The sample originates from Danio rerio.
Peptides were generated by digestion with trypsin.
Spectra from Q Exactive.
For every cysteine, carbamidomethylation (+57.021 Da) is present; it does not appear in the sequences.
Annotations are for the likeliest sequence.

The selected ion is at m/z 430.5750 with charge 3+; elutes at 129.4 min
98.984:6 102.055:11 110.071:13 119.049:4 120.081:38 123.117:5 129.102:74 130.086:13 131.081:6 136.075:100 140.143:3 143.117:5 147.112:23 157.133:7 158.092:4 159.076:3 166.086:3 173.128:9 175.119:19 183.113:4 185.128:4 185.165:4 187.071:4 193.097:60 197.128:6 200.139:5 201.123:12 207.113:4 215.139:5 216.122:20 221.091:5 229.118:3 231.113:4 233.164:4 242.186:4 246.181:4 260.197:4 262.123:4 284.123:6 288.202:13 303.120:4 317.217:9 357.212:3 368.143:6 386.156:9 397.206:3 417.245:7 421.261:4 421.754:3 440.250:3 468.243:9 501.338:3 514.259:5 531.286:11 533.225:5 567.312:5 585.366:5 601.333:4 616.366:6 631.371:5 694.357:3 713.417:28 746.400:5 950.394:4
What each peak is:
y1: 147.112
y2: 246.181
y3: 317.217
y5: 501.338
y6: 616.366
y7: 713.417
y7²⁺: 357.212
y8²⁺: 421.261
b2: 221.091
y1-H2O: 129.102
y1-NH3: 130.086
b10-NH3²⁺: 514.259
a2: 193.097
internal PDA: 284.123
internal PDAI: 397.206
internal PDAIA: 468.243
internal PDAIAV: 567.312
Y immonium: 136.075
Best hit: GYDLKPDAIAVK (almost certain, 99%)
Mods: none
Share of listed intensity explained: 53%
Cleavages seen: 8 of 11
Source protein: Nebulin isoform X1 (neb, A0AC58GGB3)